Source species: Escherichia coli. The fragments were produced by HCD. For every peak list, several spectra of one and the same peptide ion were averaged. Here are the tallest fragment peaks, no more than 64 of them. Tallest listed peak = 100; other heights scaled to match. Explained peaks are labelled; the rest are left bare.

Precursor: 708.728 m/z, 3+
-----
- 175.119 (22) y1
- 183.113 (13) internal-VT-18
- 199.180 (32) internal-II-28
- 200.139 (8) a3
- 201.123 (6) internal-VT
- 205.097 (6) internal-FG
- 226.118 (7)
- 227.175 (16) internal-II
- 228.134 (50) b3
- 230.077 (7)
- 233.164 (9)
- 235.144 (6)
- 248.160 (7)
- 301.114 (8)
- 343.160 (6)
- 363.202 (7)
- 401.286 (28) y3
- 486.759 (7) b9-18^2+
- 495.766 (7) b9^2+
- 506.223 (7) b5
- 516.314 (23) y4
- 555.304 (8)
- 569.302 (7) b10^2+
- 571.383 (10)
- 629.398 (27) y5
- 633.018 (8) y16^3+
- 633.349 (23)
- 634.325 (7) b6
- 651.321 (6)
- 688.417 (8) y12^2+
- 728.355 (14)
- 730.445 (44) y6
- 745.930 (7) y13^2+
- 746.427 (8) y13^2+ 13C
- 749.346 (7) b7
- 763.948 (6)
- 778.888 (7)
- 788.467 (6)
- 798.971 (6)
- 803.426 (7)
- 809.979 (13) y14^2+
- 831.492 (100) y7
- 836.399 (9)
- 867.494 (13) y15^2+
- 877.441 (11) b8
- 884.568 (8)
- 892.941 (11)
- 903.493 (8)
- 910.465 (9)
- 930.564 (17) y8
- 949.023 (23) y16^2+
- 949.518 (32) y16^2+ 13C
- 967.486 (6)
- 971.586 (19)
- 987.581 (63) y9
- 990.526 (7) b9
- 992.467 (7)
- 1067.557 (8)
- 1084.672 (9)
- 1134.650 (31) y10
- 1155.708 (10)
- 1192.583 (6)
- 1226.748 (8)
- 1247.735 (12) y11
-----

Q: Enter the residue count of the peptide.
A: 19 amino acid residues.

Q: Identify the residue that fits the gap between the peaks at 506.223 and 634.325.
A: The match is lysine (K): gap 128.102, residue mass 128.095.

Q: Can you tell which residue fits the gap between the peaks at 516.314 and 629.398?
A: The step is 113.084; leucine or isoleucine (L/I) has residue mass 113.084 and matches it.

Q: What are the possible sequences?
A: AGVYDKN(deam)KLFGVTTLDIIR
Confidence: high, 99%